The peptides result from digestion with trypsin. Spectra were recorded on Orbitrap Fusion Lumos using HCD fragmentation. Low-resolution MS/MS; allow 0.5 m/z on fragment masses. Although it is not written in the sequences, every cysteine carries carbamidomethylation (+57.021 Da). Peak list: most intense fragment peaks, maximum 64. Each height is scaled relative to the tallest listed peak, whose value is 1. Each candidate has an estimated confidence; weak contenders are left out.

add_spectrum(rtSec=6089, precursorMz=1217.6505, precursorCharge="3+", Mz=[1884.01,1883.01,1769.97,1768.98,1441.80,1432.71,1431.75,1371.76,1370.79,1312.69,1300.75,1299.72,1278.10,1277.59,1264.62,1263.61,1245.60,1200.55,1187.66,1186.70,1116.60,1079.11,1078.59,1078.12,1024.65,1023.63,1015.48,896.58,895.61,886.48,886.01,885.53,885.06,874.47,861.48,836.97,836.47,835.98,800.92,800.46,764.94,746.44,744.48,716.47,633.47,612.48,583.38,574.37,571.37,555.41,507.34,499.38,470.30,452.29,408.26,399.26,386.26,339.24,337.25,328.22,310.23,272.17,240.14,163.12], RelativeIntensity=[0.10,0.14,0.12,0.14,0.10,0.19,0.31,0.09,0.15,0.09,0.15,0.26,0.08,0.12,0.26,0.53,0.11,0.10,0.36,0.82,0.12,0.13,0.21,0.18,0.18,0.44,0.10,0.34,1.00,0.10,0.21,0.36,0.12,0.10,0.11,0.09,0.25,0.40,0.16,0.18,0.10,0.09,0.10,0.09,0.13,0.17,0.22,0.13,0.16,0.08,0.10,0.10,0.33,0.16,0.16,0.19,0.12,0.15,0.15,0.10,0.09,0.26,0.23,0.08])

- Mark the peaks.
  y2+ (272.17), y3+ (386.26), y4+ (499.38), y5+ (612.48), y8+ (895.61), y9+ (1023.63), y10+ (1186.70), y11+ (1299.72), y12+ (1370.79), y13+ (1441.80), y16+ (1768.98), y16++ (885.06), b5+ (571.37), b9+ (1015.48), b10+ (1116.60), b11+ (1263.61), b13+ (1431.75), b13++ (716.47), b14++ (764.94), b15++ (800.46), b16++ (835.98), b17++ (885.53), b18+ (1883.01), b11-H2O+ (1245.60), y8+ M+1 (896.58), y9+ M+1 (1024.65), y10+ M+1 (1187.66), b11+ M+1 (1264.62), y11+ M+1 (1300.75), y12+ M+1 (1371.76), b13+ M+1 (1432.71), b18+ M+1 (1884.01)

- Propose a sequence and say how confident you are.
  LPCLSPPSYTFPAPAAVIPTEAAIYQPSVILNPR
Posterior probability: 0.98
Other possibilities: nothing close

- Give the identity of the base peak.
  At m/z 895.61 the ion is y8+, which denotes the last 8 residues (PSVILNPR), charge 1+.

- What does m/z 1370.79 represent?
  m/z 1370.79: y12+, the last 12 residues (AIYQPSVILNPR), charge 1+.

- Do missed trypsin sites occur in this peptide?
  None present.